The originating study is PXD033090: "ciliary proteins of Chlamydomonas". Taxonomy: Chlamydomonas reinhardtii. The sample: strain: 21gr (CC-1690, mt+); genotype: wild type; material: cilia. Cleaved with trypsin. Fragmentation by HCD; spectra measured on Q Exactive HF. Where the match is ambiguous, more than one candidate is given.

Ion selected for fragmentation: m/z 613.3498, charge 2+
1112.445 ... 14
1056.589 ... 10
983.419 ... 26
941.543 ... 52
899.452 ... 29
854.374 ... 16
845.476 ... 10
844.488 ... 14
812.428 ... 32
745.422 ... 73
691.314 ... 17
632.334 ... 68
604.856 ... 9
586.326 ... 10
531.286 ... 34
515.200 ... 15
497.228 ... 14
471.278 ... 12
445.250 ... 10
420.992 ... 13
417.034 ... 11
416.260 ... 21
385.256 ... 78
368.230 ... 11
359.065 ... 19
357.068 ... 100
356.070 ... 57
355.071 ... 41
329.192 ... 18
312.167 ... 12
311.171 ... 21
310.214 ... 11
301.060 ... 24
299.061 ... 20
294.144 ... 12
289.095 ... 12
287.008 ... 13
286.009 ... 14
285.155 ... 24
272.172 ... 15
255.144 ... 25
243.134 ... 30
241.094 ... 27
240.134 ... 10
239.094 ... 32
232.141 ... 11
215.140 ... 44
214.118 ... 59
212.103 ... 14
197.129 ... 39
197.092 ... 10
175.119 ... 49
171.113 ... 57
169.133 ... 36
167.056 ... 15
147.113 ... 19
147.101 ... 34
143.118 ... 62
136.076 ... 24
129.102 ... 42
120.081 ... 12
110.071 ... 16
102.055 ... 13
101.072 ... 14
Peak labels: y1 at 175.119, y2 at 232.141, y3 at 329.192, y5 at 531.286, y6 at 632.334, y7 at 745.422, y8 at 844.488, y9 at 941.543, y9++ at 471.278, b2 at 171.113, b3 at 285.155, y3-NH3 at 312.167, a2 at 143.118, internal PVI at 310.214, internal VNP at 311.171
First choice: AVNPVITTTPGR (high)
Calculated monoisotopic mass: 1224.6826 Da; Mass error: +2.0 ppm; Intensity explained: 30%; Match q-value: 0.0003; Protein: Pherophorin domain-containing protein (CHLRE_17g717850v5, A0A2K3CQ34); Peptide ends: one end was not made by the enzyme; Residues the ladder does not order: A1-V2